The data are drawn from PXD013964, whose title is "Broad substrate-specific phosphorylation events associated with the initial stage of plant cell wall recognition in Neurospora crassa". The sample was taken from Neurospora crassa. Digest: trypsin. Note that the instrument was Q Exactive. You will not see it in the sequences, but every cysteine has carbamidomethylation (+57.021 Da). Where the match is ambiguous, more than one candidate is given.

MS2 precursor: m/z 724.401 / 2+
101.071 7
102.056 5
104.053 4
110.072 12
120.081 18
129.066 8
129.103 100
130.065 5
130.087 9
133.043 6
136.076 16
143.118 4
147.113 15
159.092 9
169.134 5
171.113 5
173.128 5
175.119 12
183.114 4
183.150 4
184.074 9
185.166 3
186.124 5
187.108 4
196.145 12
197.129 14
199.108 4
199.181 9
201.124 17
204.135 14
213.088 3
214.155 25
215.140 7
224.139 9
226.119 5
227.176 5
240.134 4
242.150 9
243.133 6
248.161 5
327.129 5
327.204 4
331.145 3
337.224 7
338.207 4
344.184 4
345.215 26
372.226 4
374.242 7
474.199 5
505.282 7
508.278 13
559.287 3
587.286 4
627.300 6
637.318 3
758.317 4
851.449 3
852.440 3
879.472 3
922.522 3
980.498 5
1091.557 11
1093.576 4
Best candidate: QILLETLEYPTK
Certainty: highly likely
Modifications: none
Elemental formula: C67H110N14O21
Monoisotopic mass: 1446.7970 Da
Share of listed intensity explained: 49%
Backbone bonds with an ion: 9 of 11
Protein: Peroxisomal ATPase PEX1 (pex1, Q7SD08)
Residues: 866-877
Residues the ladder does not order: Q1-I2, T6-L7
Fragment ions: 101.071 = a1 | 102.056 = imm(E) | 129.103 = y1-H2O | 130.087 = y1-NH3 | 136.076 = imm(Y) | 147.113 = y1 | 214.155 = a2 | 224.139 = b2-H2O | 242.150 = b2 | 248.161 = y2 | 327.204 = y3-H2O | 337.224 = b3-H2O | 338.207 = b3-NH3 | 344.184 = int LET | 345.215 = y3 | 508.278 = y4 | 637.318 = y5 | 851.449 = y7 | 922.522 = b8-H2O | 980.498 = y8 | 1093.576 = y9